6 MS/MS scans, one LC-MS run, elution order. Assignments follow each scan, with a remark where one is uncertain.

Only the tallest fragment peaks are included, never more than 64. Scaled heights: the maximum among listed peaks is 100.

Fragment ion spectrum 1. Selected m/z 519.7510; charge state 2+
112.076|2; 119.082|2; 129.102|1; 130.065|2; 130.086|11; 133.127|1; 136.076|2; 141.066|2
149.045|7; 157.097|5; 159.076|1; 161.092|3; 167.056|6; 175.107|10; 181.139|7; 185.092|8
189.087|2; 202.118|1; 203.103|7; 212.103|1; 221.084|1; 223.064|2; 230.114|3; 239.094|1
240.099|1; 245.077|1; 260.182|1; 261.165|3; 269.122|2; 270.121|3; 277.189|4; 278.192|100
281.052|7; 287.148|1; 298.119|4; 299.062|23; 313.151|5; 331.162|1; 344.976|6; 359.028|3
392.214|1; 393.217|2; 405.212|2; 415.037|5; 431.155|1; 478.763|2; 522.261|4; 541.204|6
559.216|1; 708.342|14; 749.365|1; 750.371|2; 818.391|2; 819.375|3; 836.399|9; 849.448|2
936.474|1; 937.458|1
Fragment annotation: y1-H2O at 129.102; y1-NH3 at 130.086; a2 at 189.087; y4 at 392.214
First choice: ESMGK[+114.0429]TSGK
Estimated confidence: very weak
Measured neutral mass: 1037.487 Da

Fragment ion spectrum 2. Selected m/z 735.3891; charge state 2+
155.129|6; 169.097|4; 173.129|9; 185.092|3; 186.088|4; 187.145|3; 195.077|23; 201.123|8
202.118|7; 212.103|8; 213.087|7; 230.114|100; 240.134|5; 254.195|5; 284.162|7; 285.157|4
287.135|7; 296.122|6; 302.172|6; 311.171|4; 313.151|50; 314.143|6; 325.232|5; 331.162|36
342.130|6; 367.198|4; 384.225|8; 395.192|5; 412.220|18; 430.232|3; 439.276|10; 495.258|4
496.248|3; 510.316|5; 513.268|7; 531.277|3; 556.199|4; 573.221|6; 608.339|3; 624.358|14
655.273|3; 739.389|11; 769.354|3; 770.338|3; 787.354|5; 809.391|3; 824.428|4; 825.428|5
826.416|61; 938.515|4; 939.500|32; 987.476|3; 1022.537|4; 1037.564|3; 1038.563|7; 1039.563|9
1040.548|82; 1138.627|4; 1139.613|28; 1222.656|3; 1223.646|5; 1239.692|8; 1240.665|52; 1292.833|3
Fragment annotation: no ion series assigned
First choice: no reliable match
Measured neutral mass: 1468.764 Da

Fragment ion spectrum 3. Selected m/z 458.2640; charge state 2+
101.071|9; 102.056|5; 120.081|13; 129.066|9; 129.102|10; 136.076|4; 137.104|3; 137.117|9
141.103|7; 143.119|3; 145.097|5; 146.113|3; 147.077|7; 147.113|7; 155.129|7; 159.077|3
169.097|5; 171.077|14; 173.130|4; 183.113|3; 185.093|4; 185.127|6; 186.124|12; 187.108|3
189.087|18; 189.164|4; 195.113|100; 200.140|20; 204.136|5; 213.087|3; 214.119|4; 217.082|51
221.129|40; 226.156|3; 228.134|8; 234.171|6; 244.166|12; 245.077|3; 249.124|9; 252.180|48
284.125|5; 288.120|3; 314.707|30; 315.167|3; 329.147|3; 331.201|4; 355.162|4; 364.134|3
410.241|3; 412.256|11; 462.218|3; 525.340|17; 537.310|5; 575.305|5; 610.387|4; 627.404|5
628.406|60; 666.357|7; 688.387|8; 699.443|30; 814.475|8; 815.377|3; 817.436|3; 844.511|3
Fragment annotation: Imm-E at 102.056; y1-H2O at 129.102; y1 at 147.113; y2-H2O at 186.124; y2-NH3 at 187.108; a2 at 200.140; y2 at 204.136; b2 at 228.134; y3-H2O at 315.167; y4 at 462.218; y5 at 575.305; y6 at 688.387
First choice: NIILEEGK
Estimated confidence: moderate
Measured neutral mass: 914.513 Da

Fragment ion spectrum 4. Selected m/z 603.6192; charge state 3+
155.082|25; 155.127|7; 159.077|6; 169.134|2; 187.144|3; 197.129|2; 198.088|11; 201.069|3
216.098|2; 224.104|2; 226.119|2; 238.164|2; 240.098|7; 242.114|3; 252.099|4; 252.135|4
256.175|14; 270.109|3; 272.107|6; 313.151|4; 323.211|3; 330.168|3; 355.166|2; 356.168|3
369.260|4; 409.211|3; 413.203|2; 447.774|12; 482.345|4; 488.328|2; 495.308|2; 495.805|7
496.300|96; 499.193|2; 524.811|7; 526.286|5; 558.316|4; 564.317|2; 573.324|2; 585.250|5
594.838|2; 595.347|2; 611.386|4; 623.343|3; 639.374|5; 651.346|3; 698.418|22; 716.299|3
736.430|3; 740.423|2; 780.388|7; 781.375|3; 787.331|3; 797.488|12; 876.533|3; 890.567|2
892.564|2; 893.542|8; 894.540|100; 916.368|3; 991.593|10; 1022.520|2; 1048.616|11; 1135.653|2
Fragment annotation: b3-H2O at 355.166; y3 at 409.211; b5 at 585.250; y4 at 651.346; b6 at 716.299; y5 at 780.388; b7 at 787.331; b8 at 916.368; y7 at 1022.520
First choice: [+42.0106]-SDKPDMAEIEK[+114.0429]FDK
Estimated confidence: weak
Close rivals: [+42.0106]-SDKPDMAEIEKFDK[+114.0429] (very weak)
Too few site-determining ions to place the modification firmly.
Measured neutral mass: 1807.836 Da

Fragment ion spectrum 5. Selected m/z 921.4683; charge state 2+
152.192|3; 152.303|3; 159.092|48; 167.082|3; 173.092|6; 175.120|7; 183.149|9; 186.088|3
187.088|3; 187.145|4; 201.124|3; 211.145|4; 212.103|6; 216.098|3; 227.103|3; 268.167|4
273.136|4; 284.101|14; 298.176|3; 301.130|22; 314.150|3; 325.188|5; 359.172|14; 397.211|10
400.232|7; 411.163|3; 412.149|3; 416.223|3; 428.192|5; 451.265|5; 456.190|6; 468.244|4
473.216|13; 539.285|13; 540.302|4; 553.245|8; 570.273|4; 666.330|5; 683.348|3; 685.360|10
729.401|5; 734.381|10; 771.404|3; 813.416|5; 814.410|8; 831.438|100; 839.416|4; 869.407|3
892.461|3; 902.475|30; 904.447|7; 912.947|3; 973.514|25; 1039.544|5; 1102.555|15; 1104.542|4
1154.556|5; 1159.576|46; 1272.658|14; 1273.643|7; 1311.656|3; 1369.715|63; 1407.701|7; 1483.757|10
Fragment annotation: Imm-W at 159.092; b2 at 173.092; y1 at 175.120; internal-PL-CO at 183.149; internal-PL at 211.145; internal-NP at 212.103; internal-PLG at 268.167; internal-WN-CO at 273.136; internal-WN at 301.130; internal-NPL at 325.188; b3 at 359.172; internal-PLGE at 397.211; y3 at 451.265; b4-NH3 at 456.190; internal-PLGEA at 468.244; b4 at 473.216; internal-PLGEAA at 539.285; b5-NH3 at 553.245; b5 at 570.273; b6-NH3 at 666.330; b6 at 683.348; y13(2+) at 685.360; y6 at 734.381; y7-NH3 at 814.410; y7 at 831.438; y8 at 902.475; parent-NH3(2+) at 912.947; y9 at 973.514; y10 at 1102.555; y11 at 1159.576; y12 at 1272.658; y13 at 1369.715; y14 at 1483.757
First choice: TAWNPLGEAAPPGELYR
Estimated confidence: very strong
PTMs: none
Matched intensity: 80%
Backbone bonds with an ion: 12 of 16
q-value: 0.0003
Measured neutral mass: 1840.922 Da

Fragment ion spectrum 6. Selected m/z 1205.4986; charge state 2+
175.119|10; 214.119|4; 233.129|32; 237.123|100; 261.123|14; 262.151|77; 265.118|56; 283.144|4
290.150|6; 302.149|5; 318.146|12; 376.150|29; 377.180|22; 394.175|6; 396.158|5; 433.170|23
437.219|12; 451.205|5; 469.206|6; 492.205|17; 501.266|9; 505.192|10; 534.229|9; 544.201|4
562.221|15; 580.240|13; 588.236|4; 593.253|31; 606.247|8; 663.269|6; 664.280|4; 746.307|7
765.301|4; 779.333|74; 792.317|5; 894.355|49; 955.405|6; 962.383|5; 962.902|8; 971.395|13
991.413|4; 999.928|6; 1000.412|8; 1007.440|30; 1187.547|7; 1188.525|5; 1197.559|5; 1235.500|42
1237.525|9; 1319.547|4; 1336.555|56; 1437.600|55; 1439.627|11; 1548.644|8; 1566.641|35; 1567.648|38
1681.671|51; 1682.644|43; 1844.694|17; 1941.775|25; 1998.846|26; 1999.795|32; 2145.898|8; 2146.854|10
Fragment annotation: y1 at 175.119; internal-PY-CO at 233.129; a2 at 237.123; internal-PY at 261.123; y2 at 262.151; b2 at 265.118; internal-FGP at 302.149; internal-GPY at 318.146; internal-PYD at 376.150; y3 at 377.180; b3-H2O at 394.175; internal-GPYD at 433.170; b4-H2O at 451.205; b4 at 469.206; y4 at 492.205; internal-PYDE at 505.192; y5 at 593.253; y6 at 779.333; y7 at 894.355; y15-H2O(2+) at 962.383; y15(2+) at 971.395; y8 at 1007.440; y9 at 1235.500; y10 at 1336.555; y11 at 1437.600; y12-H2O at 1548.644; y12 at 1566.641; y12 iso1 at 1567.648; y13 at 1681.671; y15 at 1941.775; y17 at 2145.898
First choice: TYFGPYDETTC[+125.0477]IDWTDDSR
Estimated confidence: strong
Measured neutral mass: 2408.983 Da

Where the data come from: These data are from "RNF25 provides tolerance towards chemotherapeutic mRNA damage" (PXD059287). Source organism: Homo sapiens. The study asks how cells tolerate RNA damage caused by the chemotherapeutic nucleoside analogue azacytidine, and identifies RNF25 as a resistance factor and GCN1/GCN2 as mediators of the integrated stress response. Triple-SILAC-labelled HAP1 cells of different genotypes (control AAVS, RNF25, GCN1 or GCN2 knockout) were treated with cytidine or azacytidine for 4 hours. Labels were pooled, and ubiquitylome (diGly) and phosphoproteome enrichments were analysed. Sample conditions: strain: HAP1; material: cells; dose: 5 µM; time: 4 hours; extract: diGly (ubiquitin remnant) peptide enrichment. For digestion, trypsin was used. Peptides were fragmented with HCD and the spectra were recorded on Q Exactive Plus.